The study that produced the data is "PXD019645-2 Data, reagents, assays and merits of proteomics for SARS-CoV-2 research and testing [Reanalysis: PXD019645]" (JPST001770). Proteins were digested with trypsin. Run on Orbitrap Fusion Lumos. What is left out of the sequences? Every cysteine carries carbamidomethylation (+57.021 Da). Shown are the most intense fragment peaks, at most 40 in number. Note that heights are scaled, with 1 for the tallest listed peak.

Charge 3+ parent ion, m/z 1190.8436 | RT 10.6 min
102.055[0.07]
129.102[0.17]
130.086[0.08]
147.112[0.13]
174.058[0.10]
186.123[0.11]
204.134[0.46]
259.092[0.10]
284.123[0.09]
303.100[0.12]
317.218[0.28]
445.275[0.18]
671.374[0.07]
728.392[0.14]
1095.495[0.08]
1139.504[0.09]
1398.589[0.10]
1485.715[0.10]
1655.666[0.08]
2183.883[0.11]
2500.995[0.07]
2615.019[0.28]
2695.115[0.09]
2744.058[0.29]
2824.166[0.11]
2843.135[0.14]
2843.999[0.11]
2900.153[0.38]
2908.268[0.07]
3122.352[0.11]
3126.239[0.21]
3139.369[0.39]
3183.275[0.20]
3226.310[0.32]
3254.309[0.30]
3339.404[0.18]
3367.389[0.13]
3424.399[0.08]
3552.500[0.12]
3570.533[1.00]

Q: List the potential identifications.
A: [Acetyl]-MEEPPVREEEEEEGEEDEERDEVGPEGALGK, very high, 99%

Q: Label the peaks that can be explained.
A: {"204.134": "y2", "3139.369": "y28", "2900.153": "b24", "3226.310": "a28", "3254.309": "b28", "2744.058": "b22", "317.218": "y3", "2615.019": "b21", "3126.239": "b26", "3183.275": "b27", "3339.404": "a29", "445.275": "y5", "129.102": "y1-H2O", "728.392": "y8", "2843.135": "b23", "3367.389": "b29", "147.112": "y1", "303.100": "b2", "3122.352": "y28-NH3", "186.123": "y2-H2O", "1485.715": "y14", "259.092": "int. EE", "174.058": "b1", "284.123": "int. GPE", "1139.504": "b9", "1655.666": "b13", "130.086": "y1-NH3", "3424.399": "b30", "671.374": "y7", "102.055": "Imm-E"}

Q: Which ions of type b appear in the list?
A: b1, b2, b9, b13, b21, b22, b23, b24, b26, b27, b28, b29 and b30.